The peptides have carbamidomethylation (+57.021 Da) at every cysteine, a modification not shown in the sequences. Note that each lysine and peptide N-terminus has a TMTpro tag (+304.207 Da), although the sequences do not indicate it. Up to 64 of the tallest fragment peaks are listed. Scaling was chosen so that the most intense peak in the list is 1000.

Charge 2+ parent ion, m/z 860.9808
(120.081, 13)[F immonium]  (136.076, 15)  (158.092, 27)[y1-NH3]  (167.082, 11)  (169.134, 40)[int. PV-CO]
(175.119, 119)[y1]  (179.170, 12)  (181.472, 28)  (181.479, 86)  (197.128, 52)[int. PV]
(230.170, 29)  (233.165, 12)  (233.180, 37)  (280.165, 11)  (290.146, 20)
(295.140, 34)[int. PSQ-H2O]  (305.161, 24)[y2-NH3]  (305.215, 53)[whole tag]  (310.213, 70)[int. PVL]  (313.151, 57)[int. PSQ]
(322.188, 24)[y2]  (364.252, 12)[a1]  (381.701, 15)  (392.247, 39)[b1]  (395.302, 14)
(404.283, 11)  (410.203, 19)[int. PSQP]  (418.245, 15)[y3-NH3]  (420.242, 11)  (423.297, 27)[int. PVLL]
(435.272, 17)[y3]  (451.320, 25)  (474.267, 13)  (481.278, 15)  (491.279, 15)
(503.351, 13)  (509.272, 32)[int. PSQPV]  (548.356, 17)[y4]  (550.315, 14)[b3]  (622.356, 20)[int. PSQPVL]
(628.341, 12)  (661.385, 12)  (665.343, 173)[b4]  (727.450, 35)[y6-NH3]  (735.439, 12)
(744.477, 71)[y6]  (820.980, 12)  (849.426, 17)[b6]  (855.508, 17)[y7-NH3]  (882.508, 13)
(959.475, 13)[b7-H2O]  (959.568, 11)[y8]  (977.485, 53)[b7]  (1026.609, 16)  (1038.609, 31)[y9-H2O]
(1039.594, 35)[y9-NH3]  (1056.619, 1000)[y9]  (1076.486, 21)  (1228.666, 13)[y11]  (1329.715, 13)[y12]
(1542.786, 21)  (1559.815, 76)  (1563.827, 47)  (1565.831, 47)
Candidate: STGDPSQPVLLFR (99%)
Modified residues: only the fixed ones; Elemental formula: C71[13C]7H126N18[15N]2O23; Calculated monoisotopic mass: 1719.9480 Da; Mass error: -0.6 ppm; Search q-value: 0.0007; Source protein: Inosine triphosphate pyrophosphatase (Itpa, Q9D892); Residues: 121-133; Organism: Mus musculus; Neutral mass: 1719.947 Da; Peptide ends: one end was not made by the enzyme

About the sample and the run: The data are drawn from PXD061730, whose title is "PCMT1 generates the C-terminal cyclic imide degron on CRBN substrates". The study's record names Homo sapiens and Mus musculus. The sample: run type: fraction series; material: hippocampus; tmt channels: wild type and Crbn knockout mice (4 each); fraction: 14. Proteins were proteolysed with trypsin. The mass spectrometer used was Orbitrap Eclipse, with HCD as the fragmentation method.